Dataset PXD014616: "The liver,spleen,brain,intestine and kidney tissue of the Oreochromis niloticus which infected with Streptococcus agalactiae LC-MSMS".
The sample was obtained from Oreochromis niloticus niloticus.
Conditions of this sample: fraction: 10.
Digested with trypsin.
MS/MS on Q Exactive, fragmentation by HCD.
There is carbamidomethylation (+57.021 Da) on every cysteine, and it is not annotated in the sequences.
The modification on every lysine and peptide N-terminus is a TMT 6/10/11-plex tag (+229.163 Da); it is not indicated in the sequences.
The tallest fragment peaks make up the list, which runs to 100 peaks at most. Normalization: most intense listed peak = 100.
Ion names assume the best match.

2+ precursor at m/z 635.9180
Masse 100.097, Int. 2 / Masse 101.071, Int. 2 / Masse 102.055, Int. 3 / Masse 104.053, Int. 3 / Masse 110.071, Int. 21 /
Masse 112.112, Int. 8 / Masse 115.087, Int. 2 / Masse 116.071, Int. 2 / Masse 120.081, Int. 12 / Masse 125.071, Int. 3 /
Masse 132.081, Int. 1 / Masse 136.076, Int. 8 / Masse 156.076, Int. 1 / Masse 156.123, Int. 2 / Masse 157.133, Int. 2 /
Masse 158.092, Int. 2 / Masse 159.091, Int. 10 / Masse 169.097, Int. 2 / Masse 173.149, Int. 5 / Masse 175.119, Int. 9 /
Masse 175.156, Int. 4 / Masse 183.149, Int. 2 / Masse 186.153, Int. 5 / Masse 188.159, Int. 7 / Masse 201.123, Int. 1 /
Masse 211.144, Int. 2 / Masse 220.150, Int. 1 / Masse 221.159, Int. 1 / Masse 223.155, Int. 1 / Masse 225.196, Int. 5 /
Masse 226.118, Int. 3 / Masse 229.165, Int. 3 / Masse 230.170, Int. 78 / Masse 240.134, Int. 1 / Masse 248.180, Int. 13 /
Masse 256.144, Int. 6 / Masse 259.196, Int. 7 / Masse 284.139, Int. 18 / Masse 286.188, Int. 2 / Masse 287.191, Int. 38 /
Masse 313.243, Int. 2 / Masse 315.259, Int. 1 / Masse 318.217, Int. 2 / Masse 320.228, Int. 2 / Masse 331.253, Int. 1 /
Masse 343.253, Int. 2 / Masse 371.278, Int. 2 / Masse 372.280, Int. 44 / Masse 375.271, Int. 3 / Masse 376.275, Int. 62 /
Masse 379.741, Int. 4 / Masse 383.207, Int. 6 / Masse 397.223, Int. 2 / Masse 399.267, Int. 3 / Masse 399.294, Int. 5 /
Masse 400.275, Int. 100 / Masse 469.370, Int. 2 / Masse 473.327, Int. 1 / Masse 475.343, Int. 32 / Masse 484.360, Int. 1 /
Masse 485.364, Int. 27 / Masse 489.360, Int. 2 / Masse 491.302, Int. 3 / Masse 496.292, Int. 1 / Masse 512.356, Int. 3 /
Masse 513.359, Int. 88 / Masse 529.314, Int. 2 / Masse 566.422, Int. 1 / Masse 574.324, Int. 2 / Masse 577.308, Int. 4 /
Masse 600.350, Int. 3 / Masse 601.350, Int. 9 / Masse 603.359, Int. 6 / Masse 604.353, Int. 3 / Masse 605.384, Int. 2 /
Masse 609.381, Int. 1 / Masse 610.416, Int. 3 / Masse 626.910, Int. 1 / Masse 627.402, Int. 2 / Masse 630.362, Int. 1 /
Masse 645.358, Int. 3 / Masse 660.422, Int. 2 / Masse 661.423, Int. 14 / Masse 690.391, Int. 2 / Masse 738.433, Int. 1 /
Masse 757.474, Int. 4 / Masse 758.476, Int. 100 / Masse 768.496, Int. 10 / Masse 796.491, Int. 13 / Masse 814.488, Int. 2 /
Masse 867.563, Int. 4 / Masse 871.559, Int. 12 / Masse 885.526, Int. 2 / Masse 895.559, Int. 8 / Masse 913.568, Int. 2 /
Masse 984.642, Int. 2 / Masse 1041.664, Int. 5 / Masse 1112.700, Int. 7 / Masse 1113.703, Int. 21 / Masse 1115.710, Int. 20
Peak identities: 400.275: b2 | 758.476: y4 | 513.359: b3 | 230.170: intact tag | 376.275: y1 | 372.280: a2 | 287.191: b1 | 475.343: y2 | 485.364: a3 | 284.139: int. PW | 661.423: y3 | 796.491: b5 | 871.559: y5 | 159.091: imm. W | 768.496: a5 | 895.559: b6 | 259.196: a1 | 383.207: int. PWV | 256.144: int. PW-CO | 379.741: y4^2+ | 867.563: a6 | 610.416: b4 | 627.402: precursor-NH3^2+ | 984.642: y6 | 183.149: int. LP-CO | 211.144: int. LP | 397.223: int. LPW | 496.292: int. LPWV | 626.910: precursor-H2O^2+
Putative IDs: {"GLLPWVK": "high"}
Error: -0.0 ppm
Intensity explained: 71%
Bonds covered: 6 of 6
Measured neutral mass: 1269.821 Da
Order taken from the database: none